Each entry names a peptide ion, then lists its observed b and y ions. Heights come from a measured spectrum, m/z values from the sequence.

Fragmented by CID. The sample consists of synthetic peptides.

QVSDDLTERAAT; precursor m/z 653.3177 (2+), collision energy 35
1186.570 (0.9) (b11)
1177.570 (0.5) (y11)
1115.533 (2.2) (b10)
1078.501 (32.5) (y10)
1044.496 (3.9) (b9)
991.469 (4.4) (y9)
888.395 (3.4) (b8)
876.442 (6.6) (y8)
761.415 (8.1) (y7)
759.352 (2.4) (b7)
658.304 (0.3) (b6)
648.331 (5.6) (y6)
593.789 (100.0) (b11++)
589.288 (1.1) (y11++)
558.270 (28.8) (b10++)
547.283 (12.3) (y5)
545.220 (2.7) (b5)
539.754 (1.7) (y10++)
522.751 (4.0) (b9++)
496.238 (1.2) (y9++)
430.193 (1.8) (b4)
418.241 (10.3) (y4)
315.166 (1.3) (b3)
262.140 (0.7) (y3)
228.134 (6.1) (b2)
191.103 (0.7) (y2)

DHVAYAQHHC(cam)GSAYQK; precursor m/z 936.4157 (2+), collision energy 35
1619.738 (3.4) (y14)
1597.660 (6.8) (b14)
1520.670 (36.7) (y13)
1449.633 (15.4) (y12)
1434.597 (5.5) (b13)
1286.569 (28.2) (y11)
1276.528 (1.5) (b11)
1219.506 (9.4) (b10)
1215.532 (9.2) (y10)
1087.474 (40.7) (y9)
1059.475 (20.1) (b9)
950.415 (18.7) (y8)
922.417 (27.9) (b8)
878.902 (100.0) (y15++)
813.356 (26.8) (y7)
799.334 (19.4) (b14++)
785.358 (27.6) (b7)
760.839 (19.9) (y13++)
717.802 (5.0) (b13++)
657.299 (30.3) (b6)
653.325 (32.7) (y6)
596.304 (1.6) (y5)
586.262 (8.6) (b5)
530.241 (2.3) (b9++)
509.272 (9.3) (y4)
438.235 (5.3) (y3)
423.199 (24.4) (b4)
352.162 (12.6) (b3)
275.171 (7.9) (y2)

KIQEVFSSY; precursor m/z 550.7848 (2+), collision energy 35
919.488 (42.4) (b8)
859.383 (6.9) (y7)
832.456 (25.5) (b7)
745.424 (81.5) (b6)
731.325 (15.3) (y6)
602.282 (10.2) (y5)
598.356 (100.0) (b5)
503.214 (82.9) (y4)
499.287 (10.9) (b4)
460.248 (17.4) (b8++)
416.732 (0.4) (b7++)
373.216 (0.4) (b6++)
370.245 (16.7) (b3)
356.145 (42.9) (y3)
299.682 (0.1) (b5++)
269.113 (19.4) (y2)
250.147 (0.1) (b4++)
242.186 (2.5) (b2)
182.081 (33.1) (y1)

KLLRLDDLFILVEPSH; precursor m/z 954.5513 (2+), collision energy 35
941.509 (13.8) (y8)
890.504 (16.7) (y15++)
877.017 (16.7) (b15++)
854.509 (88.1) (b7)
833.962 (18.2) (y14++)
833.501 (1.7) (b14++)
794.441 (20.9) (y7)
784.974 (11.7) (b13++)
777.420 (5.0) (y13++)
739.482 (45.1) (b6)
699.369 (1.1) (y12++)
681.357 (64.1) (y6)
670.919 (10.5) (b11++)
624.456 (3.9) (b5)
614.377 (19.3) (b10++)
585.314 (1.5) (y10++)
568.273 (26.8) (y5)
557.835 (3.5) (b9++)
511.371 (7.1) (b4)
484.300 (1.7) (b8++)
471.258 (5.2) (y8++)
469.204 (32.7) (y4)
355.270 (0.9) (b3)
340.162 (100.0) (y3)

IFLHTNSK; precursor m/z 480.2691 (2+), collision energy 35
846.447 (12.1) (y7)
813.425 (3.8) (b7)
726.393 (2.5) (b6)
699.378 (100.0) (y6)
612.350 (2.8) (b5)
586.294 (52.3) (y5)
511.303 (8.5) (b4)
449.235 (24.6) (y4)
423.727 (35.2) (y7++)
374.244 (6.4) (b3)
350.193 (42.8) (y6++)
348.188 (4.2) (y3)
293.651 (4.6) (y5++)
261.160 (42.8) (b2)
256.155 (0.1) (b4++)
234.145 (6.9) (y2)
225.121 (0.1) (y4++)
147.113 (0.8) (y1)

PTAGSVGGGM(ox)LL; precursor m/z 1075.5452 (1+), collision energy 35
978.492 (6.3) (y11)
944.451 (100.0) (b11)
877.445 (59.2) (y10)
831.367 (38.0) (b10)
806.408 (37.8) (y9)
749.386 (37.8) (y8)
684.331 (8.9) (b9)
662.354 (33.2) (y7)
627.310 (4.7) (b8)
570.288 (9.5) (b7)
563.286 (55.1) (y6)
513.267 (28.6) (b6)
506.264 (2.5) (y5)
449.243 (4.7) (y4)
414.198 (4.0) (b5)
392.221 (2.6) (y3)
327.166 (7.9) (b4)

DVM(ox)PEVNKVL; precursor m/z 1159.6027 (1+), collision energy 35
1044.576 (19.3) (y9)
1028.508 (100.0) (b9)
945.507 (8.6) (y8)
929.440 (13.7) (b8)
801.345 (8.3) (b7)
798.472 (31.1) (y7)
701.419 (0.9) (y6)
687.302 (15.9) (b6)
588.233 (4.7) (b5)
572.377 (4.9) (y5)
473.308 (6.2) (y4)
459.191 (0.5) (b4)
362.138 (1.9) (b3)
359.265 (0.5) (y3)

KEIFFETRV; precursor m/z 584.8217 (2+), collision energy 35
1051.557 (0.5) (b8)
1040.541 (89.4) (y8)
911.499 (100.0) (y7)
895.456 (2.7) (b7)
798.414 (91.4) (y6)
794.408 (35.8) (b6)
665.366 (12.5) (b5)
651.346 (53.1) (y5)
526.282 (28.3) (b8++)
520.774 (0.8) (y8++)
518.297 (27.4) (b4)
504.278 (26.8) (y4)
399.711 (0.5) (y6++)
375.235 (62.0) (y3)
371.229 (23.9) (b3)
326.177 (1.0) (y5++)
274.187 (3.4) (y2)
258.145 (15.0) (b2)

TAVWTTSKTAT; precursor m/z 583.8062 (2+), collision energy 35
1065.557 (0.4) (y10)
1047.547 (55.8) (b10)
994.520 (11.2) (y9)
976.510 (34.0) (b9)
895.452 (42.0) (y8)
875.462 (17.8) (b8)
747.367 (5.4) (b7)
709.373 (31.9) (y7)
660.335 (5.2) (b6)
608.325 (17.9) (y6)
559.287 (13.5) (b5)
533.282 (1.5) (y10++)
524.277 (100.0) (b10++)
507.277 (16.7) (y5)
497.764 (16.5) (y9++)
488.759 (46.2) (b9++)
458.240 (19.5) (b4)
448.230 (2.1) (y8++)
438.235 (4.3) (b8++)
420.245 (7.6) (y4)
355.190 (1.2) (y7++)
292.150 (4.2) (y3)
272.160 (15.2) (b3)
254.142 (0.4) (y5++)
191.103 (6.0) (y2)
173.092 (6.5) (b2)

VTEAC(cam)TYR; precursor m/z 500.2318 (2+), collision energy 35
900.388 (12.3) (y7)
825.345 (2.2) (b7)
799.340 (100.0) (y6)
670.298 (52.5) (y5)
662.281 (2.2) (b6)
599.261 (36.3) (y4)
561.234 (4.1) (b5)
450.698 (29.1) (y7++)
439.230 (15.2) (y3)
401.203 (15.0) (b4)
400.174 (15.6) (y6++)
338.182 (10.1) (y2)
330.166 (4.8) (b3)
300.134 (2.1) (y4++)
201.123 (25.6) (b2)
175.119 (2.9) (y1)

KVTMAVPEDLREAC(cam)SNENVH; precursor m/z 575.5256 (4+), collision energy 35
1328.601 (0.1) (y11)
1084.571 (0.1) (b10)
1072.509 (0.1) (b19++)
1022.975 (0.1) (b18++)
971.487 (0.2) (b9)
965.953 (0.1) (b17++)
930.373 (0.1) (y8)
920.418 (0.1) (y16++)
901.432 (0.3) (b16++)
884.900 (0.1) (y15++)
859.336 (0.4) (y7)
856.460 (0.2) (b8)
844.411 (0.5) (b15++)
835.365 (28.1) (y14++)
800.895 (1.6) (b14++)
786.839 (2.2) (y13++)
727.417 (0.1) (b7)
724.333 (0.6) (y19+++)
722.318 (2.5) (y12++)
720.879 (2.2) (b13++)
715.342 (0.5) (b19+++)
699.306 (1.6) (y6)
691.311 (0.3) (y18+++)
685.361 (1.0) (b12++)
682.319 (0.4) (b18+++)
664.804 (0.5) (y11++)
657.628 (0.2) (y17+++)
644.305 (1.4) (b17+++)
630.364 (27.2) (b6)
620.840 (0.4) (b11++)
613.948 (0.2) (y16+++)
612.274 (1.1) (y5)
608.262 (1.0) (y10++)
601.291 (0.3) (b16+++)
590.269 (1.5) (y15+++)
563.276 (0.4) (b15+++)
557.246 (100.0) (y14+++)
542.789 (0.4) (b10++)
534.266 (1.6) (b14+++)
531.296 (9.0) (b5)
530.212 (0.2) (y9++)
498.231 (1.2) (y4)
486.247 (1.2) (b9++)
481.881 (0.5) (y12+++)
480.922 (1.0) (b13+++)
465.690 (0.1) (y8++)
460.259 (0.3) (b4)
457.243 (0.3) (b12+++)
430.172 (0.6) (y7++)
428.733 (0.7) (b8++)
414.229 (0.1) (b11+++)
369.188 (0.5) (y3)
364.212 (0.5) (b7++)
350.156 (0.4) (y6++)
329.218 (0.1) (b3)
315.686 (3.1) (b6++)
306.640 (0.2) (y5++)
266.152 (0.1) (b5++)
255.145 (0.1) (y2)
249.619 (0.1) (y4++)
228.171 (0.1) (b2)
185.098 (0.1) (y3++)

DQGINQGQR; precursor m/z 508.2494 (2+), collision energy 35
900.465 (0.6) (y8)
841.380 (9.1) (b8)
772.406 (22.5) (y7)
715.385 (6.4) (y6)
713.321 (8.2) (b7)
656.300 (7.2) (b6)
602.300 (30.2) (y5)
528.241 (15.3) (b5)
488.258 (100.0) (y4)
450.736 (20.7) (y8++)
414.198 (9.6) (b4)
386.707 (4.7) (y7++)
360.199 (14.1) (y3)
358.196 (3.2) (y6++)
303.178 (1.5) (y2)
301.654 (1.5) (y5++)
301.114 (4.6) (b3)
244.093 (16.1) (b2)
175.119 (7.5) (y1)

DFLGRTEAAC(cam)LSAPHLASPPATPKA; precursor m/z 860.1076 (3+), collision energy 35
1994.975 (0.2) (b19)
1897.922 (3.0) (b18)
1888.959 (0.4) (y19)
1810.891 (2.2) (b17)
1739.853 (0.6) (b16)
1688.879 (0.3) (y17)
1626.769 (1.5) (b15)
1489.710 (0.9) (b14)
1457.811 (0.2) (y15)
1392.658 (52.8) (b13)
1344.727 (19.3) (y14)
1321.620 (19.5) (b12)
1257.695 (3.6) (y13)
1234.589 (10.6) (b11)
1186.658 (35.2) (y12)
1181.086 (3.0) (b23++)
1158.610 (3.7) (y23++)
1132.560 (85.9) (b22++)
1121.504 (9.8) (b10)
1102.068 (8.1) (y22++)
1089.605 (10.0) (y11)
1082.036 (35.7) (b21++)
1073.557 (6.3) (y21++)
1046.518 (5.4) (b20++)
997.991 (3.8) (b19++)
995.507 (5.6) (y20++)
961.474 (18.3) (b9)
952.546 (24.3) (y10)
949.465 (100.0) (b18++)
944.983 (3.2) (y19++)
905.949 (53.2) (b17++)
890.437 (5.7) (b8)
870.430 (51.9) (b16++)
839.462 (55.3) (y9)
819.400 (20.0) (b7)
813.888 (36.5) (b15++)
809.424 (8.7) (y16++)
768.425 (28.2) (y8)
745.359 (5.9) (b14++)
729.409 (11.2) (y15++)
690.357 (3.6) (b6)
681.393 (42.1) (y7)
672.867 (6.4) (y14++)
661.314 (11.2) (b12++)
629.351 (12.8) (y13++)
617.798 (4.2) (b11++)
593.833 (24.8) (y12++)
589.309 (3.2) (b5)
561.256 (7.7) (b10++)
545.306 (8.1) (y11++)
487.287 (4.4) (y5)
481.241 (3.7) (b9++)
476.777 (1.8) (y10++)
433.208 (1.0) (b4)
420.235 (1.7) (y9++)
416.250 (6.3) (y4)
410.203 (1.7) (b7++)
376.187 (6.4) (b3)
341.200 (4.8) (y7++)
315.203 (22.1) (y3)
295.158 (0.7) (b5++)
263.103 (1.0) (b2)
244.147 (0.4) (y5++)

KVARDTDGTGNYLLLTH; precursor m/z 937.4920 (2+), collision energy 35
1745.882 (0.1) (y16)
1718.907 (14.9) (b16)
1646.813 (0.6) (y15)
1617.859 (36.5) (b15)
1575.776 (0.4) (y14)
1504.775 (27.8) (b14)
1419.675 (2.1) (y13)
1391.691 (18.1) (b13)
1304.648 (5.6) (y12)
1278.607 (9.5) (b12)
1203.600 (1.5) (y11)
1115.544 (6.8) (b11)
1088.573 (62.0) (y10)
1031.552 (1.7) (y9)
1001.501 (2.8) (b10)
944.480 (2.6) (b9)
930.504 (0.6) (y8)
873.483 (8.8) (y7)
873.444 (8.8) (y16++)
859.957 (53.1) (b16++)
843.432 (4.8) (b8)
823.910 (5.1) (y15++)
809.433 (30.1) (b15++)
788.392 (2.9) (y14++)
786.410 (100.0) (b7)
759.440 (4.2) (y6)
752.891 (27.2) (b14++)
710.341 (0.8) (y13++)
696.349 (13.5) (b13++)
671.383 (3.9) (b6)
652.828 (0.4) (y12++)
639.807 (4.9) (b12++)
602.304 (0.3) (y11++)
596.377 (4.5) (y5)
570.336 (8.3) (b5)
558.276 (1.0) (b11++)
516.280 (0.5) (y9++)
501.254 (0.3) (b10++)
483.293 (7.3) (y4)
472.743 (0.4) (b9++)
455.309 (2.5) (b4)
422.220 (0.1) (b8++)
370.208 (7.6) (y3)
299.208 (0.1) (b3)